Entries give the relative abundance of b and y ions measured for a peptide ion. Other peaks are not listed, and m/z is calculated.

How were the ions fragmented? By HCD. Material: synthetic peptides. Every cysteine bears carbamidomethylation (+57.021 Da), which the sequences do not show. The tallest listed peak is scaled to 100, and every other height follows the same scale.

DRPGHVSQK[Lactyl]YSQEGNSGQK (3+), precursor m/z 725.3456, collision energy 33
147.113	33	y1
272.135	16	b2
282.138	15	b5++
331.672	21	b6++
332.193	18	y3
539.275	100	b9++
563.268	52	b5
590.289	22	y6
662.337	20	b6
719.332	48	y7
877.427	45	b8
934.422	95	y9
1097.486	71	y10
1297.602	20	y11

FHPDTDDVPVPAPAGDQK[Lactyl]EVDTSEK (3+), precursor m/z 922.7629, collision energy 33
147.113	11	y1
276.155	8	y2
285.135	25	b2
363.187	12	y3
464.235	18	y4
497.214	3	b4
512.722	10	b9++
579.262	18	y5
678.330	12	y6
738.347	85	y13++
773.865	9	y14++
807.373	21	y7
822.392	19	y15++
828.316	39	b7
927.384	100	b8
1007.489	16	y8
1024.437	11	b9
1123.505	41	b10
1135.537	11	y21++
1135.548	11	y9
1250.575	8	y10
1291.595	14	b12
1307.596	26	y11
1378.633	17	y12
1475.686	44	y13
1546.723	6	y14
1643.776	20	y15

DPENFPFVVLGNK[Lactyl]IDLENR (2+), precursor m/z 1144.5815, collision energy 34
175.119	10	y1
213.087	15	b2
289.162	20	y2
342.130	24	b3
456.173	42	b4
531.289	43	y4
603.241	34	b5
646.315	16	y5
759.400	14	y6
946.430	5	b8
1073.559	10	y8
1130.580	53	y9
1243.664	67	y10
1342.733	48	y11
1441.801	21	y12
1588.869	10	y13
1685.922	100	y14
1832.990	8	y15

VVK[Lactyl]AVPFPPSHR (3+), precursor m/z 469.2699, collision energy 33
175.119	22	y1
199.144	4	b2
248.635	11	y4++
285.186	1	b5++
297.161	47	y5++
312.178	4	y2
333.713	1	b6++
370.696	1	y6++
399.210	7	y3
399.260	23	b3
470.297	50	b4
496.263	100	y4
569.366	34	b5
593.315	96	y5
666.419	5	b6
740.384	6	y6
813.487	2	b7
837.437	19	y7
936.505	1	y8
1007.542	1	y9

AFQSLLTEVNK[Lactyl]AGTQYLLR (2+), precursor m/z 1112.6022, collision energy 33
175.119	21	y1
219.113	12	b2
288.203	11	y2
347.171	17	b3
401.287	12	y3
434.203	14	b4
547.287	9	b5
564.350	14	y4
660.372	5	b6
692.409	10	y5
761.419	3	b7
793.457	9	y6
850.478	60	y7
890.462	2	b8
921.515	60	y8
989.530	2	b9
1103.573	2	b10
1121.631	28	y9
1235.674	82	y10
1303.689	4	b11
1334.743	69	y11
1463.785	53	y12
1564.833	100	y13
1677.917	56	y14
1791.001	9	y15
1878.033	10	y16

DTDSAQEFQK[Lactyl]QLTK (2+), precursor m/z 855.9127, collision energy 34
147.113	71	y1
217.082	47	b2
248.160	48	y2
332.109	31	b3
361.245	44	y3
419.141	39	b4
489.303	43	y4
490.178	14	b5
689.419	53	y5
817.478	35	y6
964.546	100	y7
1093.589	77	y8
1221.647	54	y9
1292.684	23	y10

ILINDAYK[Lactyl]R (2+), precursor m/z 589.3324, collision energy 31
175.119	18	y1
227.175	95	b2
340.259	5	b3
362.685	1	y5++
375.235	8	y2
419.706	1	y6++
454.302	1	b4
476.248	2	y7++
532.790	1	y8++
538.298	16	y3
609.336	33	y4
640.366	1	b6
724.362	35	y5
838.405	100	y6
951.489	87	y7
1064.573	16	y8

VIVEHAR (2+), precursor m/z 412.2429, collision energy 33
175.119	29	y1
213.160	11	b2
246.156	15	y2
306.167	9	y5++
362.709	13	y6++
383.215	26	y3
611.326	100	y5
724.410	36	y6

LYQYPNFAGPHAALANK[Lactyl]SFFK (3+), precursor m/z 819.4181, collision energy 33
147.113	18	y1
277.155	39	b2
294.181	26	y2
405.213	41	b3
441.250	14	y3
528.282	16	y4
568.277	4	b4
701.878	6	y12++
728.398	6	y5
730.388	8	y13++
765.907	9	y14++
839.441	18	y15++
842.441	8	y6
896.462	16	y16++
913.478	19	y7
944.989	100	y17++
1026.521	34	y18++
1082.036	17	b19++
1097.599	27	y9
1168.636	20	y10
1305.695	7	y11
1402.748	17	y12
1459.769	25	y13
1530.806	11	y14
1677.875	4	y15

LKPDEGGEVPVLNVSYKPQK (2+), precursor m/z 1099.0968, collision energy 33
242.186	10	b2
275.171	5	y2
372.224	84	y3
454.266	3	b4
500.319	21	y4
663.382	9	y5
750.414	27	y6
826.394	6	b8
849.483	8	y7
925.463	15	b9
963.526	14	y8
978.507	22	y18++
1076.610	14	y9
1121.584	5	b11
1272.731	100	y11
1371.799	15	y12
1447.779	4	b14
1557.864	3	y14
1614.885	7	y15
1743.928	6	y16
1956.007	4	y18

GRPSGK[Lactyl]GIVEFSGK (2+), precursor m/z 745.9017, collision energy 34
147.113	26	y1
204.134	51	y2
214.130	18	b2
291.166	62	y3
356.690	4	b7++
398.215	2	b4
413.233	16	b8++
438.235	40	y4
455.236	1	b5
462.767	14	b9++
527.288	12	b10++
567.277	24	y5
600.822	2	b11++
639.340	8	y12++
644.338	2	b12++
655.352	8	b6
666.346	12	y6
712.374	15	b7
779.430	2	y7
825.458	39	b8
836.451	5	y8
924.526	41	b9
1036.567	3	y9
1053.569	100	b10
1093.589	4	y10
1180.621	3	y11
1200.637	29	b11
1277.674	14	y12
1287.669	26	b12
1344.691	18	b13

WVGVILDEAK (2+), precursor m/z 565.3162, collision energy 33
147.113	8	y1
218.150	12	y2
286.155	16	b2
343.176	10	b3
347.193	11	y3
442.245	1	b4
462.219	17	y4
575.304	21	y5
688.388	25	y6
787.456	12	y7
844.477	100	y8
943.546	22	y9

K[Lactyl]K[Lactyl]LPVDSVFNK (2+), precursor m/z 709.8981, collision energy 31
147.113	54	y1
261.156	25	y2
401.239	98	b2
408.224	25	y3
413.239	4	b6++
456.755	4	b7++
506.290	8	b8++
507.293	2	y4
509.782	4	y9++
514.324	72	b3
594.325	13	y5
808.420	1	y7
905.473	100	y8
912.504	1	b7
1011.572	7	b8
1018.557	58	y9
1218.673	3	y10

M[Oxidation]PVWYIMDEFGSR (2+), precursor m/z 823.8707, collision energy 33
175.119	17	y1
245.095	45	b2
262.151	16	y2
319.172	6	y3
344.164	55	b3
421.179	7	y7++
466.241	27	y4
530.243	8	b4
595.283	43	y5
693.307	4	b5
710.310	20	y6
750.353	1	y12++
841.351	50	y7
954.435	70	y8
1117.498	100	y9
1303.578	100	y10
1402.646	21	y11
1499.699	9	y12